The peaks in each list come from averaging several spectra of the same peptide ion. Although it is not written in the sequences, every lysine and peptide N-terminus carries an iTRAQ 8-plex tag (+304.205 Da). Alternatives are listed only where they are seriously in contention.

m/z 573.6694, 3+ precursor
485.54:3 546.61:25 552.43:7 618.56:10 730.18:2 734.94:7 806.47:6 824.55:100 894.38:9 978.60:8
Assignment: VTINYPFEK (90%)
PTMs: only the fixed ones
Matched intensity: 68%
Stretches of unproven order: V1-I3, N4-Y5, P6-K9
Fragment matches:
485.54 3 y5-H2O(2+)
546.61 25 ?
552.43 7 ?
618.56 10 b3
730.18 2 ?
734.94 7 ?
806.47 6 y4-H2O
824.55 100 y4
894.38 9 ?
978.60 8 ?

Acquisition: Source species: Arabidopsis thaliana. Precursors were fragmented using CID. Fragments were measured at unit resolution, so match them within 0.5 m/z.